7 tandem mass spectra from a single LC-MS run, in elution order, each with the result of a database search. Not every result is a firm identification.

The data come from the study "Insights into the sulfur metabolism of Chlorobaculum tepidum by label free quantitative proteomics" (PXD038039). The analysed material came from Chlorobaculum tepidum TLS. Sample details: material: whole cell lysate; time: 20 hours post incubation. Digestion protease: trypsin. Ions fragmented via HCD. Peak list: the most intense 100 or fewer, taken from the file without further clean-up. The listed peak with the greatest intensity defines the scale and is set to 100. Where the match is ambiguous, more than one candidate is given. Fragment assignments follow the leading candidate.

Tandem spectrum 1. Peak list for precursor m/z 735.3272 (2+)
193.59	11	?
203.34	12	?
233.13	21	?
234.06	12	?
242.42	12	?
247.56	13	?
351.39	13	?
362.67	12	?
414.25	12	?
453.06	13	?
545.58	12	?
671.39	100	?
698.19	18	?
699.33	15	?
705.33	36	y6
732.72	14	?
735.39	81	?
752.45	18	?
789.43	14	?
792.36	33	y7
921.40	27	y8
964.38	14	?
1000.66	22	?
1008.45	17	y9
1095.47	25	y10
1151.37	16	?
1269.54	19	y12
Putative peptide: LSSSSSESPGW(+15.99)SSR
Conf.: less likely, 20%
Other contenders: LSSSSSESP(+15.99)GWSSR - less likely, 15%
These differ only in where the modification sits.

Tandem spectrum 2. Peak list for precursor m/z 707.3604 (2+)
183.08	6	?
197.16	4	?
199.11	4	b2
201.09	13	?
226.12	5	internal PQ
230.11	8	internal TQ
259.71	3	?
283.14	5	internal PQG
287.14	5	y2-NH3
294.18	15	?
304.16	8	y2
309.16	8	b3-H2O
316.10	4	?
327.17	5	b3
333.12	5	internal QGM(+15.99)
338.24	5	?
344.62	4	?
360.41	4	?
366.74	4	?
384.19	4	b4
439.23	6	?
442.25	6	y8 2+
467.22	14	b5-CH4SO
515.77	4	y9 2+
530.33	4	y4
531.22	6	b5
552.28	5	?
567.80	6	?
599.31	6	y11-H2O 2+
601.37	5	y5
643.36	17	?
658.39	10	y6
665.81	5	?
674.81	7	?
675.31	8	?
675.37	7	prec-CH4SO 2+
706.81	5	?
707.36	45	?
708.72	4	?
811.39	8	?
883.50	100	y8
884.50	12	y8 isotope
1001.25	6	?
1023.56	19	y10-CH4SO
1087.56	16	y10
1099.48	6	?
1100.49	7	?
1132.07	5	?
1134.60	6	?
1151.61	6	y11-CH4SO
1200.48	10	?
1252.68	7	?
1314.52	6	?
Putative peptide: PTQGM(+15.99)PQGAIIER
Conf.: almost certain, 99%
Modified residues: oxidation on M5
Theoretical neutral mass: 1412.7082 Da
Error: -1.4 ppm
Stretches of unproven order: P1-T2, P6-Q7, E12-R13

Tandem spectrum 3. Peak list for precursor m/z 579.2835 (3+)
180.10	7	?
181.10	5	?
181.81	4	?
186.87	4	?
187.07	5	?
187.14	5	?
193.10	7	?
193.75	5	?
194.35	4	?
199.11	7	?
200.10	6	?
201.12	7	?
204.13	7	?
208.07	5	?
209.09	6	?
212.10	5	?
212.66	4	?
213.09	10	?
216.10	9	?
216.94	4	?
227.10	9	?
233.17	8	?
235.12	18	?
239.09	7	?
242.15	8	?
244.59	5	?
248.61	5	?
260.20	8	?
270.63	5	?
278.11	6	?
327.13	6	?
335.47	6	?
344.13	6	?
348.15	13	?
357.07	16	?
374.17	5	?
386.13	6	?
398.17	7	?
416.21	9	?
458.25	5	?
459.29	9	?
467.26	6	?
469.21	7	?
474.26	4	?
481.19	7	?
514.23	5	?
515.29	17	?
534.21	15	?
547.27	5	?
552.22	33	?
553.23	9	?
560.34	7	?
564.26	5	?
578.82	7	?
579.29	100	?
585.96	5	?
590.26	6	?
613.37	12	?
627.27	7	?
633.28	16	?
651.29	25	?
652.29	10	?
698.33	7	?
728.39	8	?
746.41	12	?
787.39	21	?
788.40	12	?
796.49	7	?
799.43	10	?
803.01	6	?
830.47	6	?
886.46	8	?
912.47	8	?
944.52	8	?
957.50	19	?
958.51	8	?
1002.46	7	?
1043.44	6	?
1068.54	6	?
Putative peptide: unassigned

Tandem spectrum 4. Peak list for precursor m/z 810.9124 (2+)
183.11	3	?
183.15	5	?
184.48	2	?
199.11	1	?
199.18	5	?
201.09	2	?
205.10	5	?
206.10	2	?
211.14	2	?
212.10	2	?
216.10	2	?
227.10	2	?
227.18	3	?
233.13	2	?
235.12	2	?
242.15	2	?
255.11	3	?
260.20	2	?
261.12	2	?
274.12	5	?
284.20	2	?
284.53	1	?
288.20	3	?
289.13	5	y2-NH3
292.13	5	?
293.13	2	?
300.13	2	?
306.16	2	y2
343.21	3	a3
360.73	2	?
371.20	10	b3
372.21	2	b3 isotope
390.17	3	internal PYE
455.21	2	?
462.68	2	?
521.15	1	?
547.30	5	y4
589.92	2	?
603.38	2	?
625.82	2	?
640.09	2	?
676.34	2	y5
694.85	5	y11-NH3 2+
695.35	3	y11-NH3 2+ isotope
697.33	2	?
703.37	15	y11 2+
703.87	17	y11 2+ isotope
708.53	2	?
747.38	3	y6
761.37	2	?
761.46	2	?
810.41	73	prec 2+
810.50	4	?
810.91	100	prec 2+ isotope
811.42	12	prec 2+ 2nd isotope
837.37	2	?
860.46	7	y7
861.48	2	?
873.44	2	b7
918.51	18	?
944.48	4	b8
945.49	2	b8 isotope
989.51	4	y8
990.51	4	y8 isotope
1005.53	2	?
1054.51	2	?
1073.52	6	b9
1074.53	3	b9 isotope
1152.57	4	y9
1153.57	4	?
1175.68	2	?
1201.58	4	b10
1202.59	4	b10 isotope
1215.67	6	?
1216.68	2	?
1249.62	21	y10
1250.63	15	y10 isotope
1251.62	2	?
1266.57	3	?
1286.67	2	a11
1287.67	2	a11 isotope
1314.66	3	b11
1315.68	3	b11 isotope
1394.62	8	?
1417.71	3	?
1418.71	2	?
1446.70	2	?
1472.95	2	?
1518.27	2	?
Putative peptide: VDRPYELAEQLMR as its M+1 isotope
Conf.: almost certain, 99%
Modified residues: none
Theoretical neutral mass: 1618.8137 Da
Stretches of unproven order: V1-D2, M12-R13

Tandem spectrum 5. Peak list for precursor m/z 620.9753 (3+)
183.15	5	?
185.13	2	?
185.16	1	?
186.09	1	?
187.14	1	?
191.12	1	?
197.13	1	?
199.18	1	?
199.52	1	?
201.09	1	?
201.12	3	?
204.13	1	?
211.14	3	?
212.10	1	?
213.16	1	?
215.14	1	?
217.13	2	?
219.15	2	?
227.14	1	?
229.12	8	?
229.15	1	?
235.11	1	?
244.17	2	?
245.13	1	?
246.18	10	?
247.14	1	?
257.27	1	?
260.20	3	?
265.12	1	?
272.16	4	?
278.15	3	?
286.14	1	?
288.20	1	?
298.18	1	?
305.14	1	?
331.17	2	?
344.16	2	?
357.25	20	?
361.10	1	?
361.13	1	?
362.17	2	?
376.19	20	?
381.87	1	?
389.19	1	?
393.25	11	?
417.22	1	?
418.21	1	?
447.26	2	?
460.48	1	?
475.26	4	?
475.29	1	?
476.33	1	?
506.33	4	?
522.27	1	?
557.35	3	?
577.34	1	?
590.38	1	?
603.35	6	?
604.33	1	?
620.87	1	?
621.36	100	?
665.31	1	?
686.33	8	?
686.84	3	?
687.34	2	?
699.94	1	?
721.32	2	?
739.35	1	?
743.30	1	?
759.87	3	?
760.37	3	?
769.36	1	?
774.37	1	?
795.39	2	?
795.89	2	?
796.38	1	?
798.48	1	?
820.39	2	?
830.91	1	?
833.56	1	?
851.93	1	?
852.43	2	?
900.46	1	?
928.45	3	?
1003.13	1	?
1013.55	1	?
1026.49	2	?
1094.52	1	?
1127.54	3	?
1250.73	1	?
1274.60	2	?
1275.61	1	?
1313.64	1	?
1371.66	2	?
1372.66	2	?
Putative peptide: not identified

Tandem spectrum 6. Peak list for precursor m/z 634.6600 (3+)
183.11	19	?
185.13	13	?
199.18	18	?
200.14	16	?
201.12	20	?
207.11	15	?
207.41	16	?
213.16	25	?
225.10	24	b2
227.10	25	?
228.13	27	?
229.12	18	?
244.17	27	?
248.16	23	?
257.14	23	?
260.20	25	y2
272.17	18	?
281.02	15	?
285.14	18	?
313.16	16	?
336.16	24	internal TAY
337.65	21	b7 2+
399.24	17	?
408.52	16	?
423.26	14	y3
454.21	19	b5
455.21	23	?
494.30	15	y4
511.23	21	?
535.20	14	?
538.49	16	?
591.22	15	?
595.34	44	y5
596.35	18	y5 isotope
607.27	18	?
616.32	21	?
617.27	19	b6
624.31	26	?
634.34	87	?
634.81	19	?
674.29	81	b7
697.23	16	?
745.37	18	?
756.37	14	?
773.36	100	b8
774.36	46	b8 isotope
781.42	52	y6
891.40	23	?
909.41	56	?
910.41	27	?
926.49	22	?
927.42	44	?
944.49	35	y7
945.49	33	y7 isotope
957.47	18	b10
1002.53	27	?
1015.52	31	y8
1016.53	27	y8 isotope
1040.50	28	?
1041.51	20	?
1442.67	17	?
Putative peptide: SHSAAYGVLAYWTAYLK as its M+1 isotope
Conf.: almost certain, 99%
Modified residues: none
Theoretical neutral mass: 1899.9519 Da
Stretches of unproven order: S1-H2, S3-A5, L16-K17

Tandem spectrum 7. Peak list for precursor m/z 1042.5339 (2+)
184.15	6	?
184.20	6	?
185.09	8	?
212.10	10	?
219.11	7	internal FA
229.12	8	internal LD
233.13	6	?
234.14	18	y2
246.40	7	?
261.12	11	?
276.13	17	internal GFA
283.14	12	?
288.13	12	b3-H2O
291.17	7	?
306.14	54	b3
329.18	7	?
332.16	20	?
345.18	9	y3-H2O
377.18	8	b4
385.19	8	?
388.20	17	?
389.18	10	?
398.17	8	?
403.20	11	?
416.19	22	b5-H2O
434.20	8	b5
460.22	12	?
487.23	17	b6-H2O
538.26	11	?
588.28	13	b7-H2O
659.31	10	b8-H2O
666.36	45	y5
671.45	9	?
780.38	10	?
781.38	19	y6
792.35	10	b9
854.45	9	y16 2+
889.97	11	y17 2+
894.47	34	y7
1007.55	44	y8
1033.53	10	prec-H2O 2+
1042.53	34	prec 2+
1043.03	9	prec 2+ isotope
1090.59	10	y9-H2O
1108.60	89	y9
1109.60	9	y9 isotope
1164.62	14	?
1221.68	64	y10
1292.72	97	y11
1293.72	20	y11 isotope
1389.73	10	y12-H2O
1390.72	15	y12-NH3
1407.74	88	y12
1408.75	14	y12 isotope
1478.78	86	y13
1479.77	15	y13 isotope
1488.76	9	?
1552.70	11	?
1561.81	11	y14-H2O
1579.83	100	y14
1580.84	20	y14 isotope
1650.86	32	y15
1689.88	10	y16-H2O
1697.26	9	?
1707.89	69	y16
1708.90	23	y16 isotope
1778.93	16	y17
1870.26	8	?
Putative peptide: TGFAGATADALTLLDRFESK
Conf.: almost certain, 99%
Modified residues: none
Theoretical neutral mass: 2083.0586 Da
Error: -2.6 ppm
Peptide ends: one end was not made by the enzyme
Stretches of unproven order: T1-F3, R16-E18, S19-K20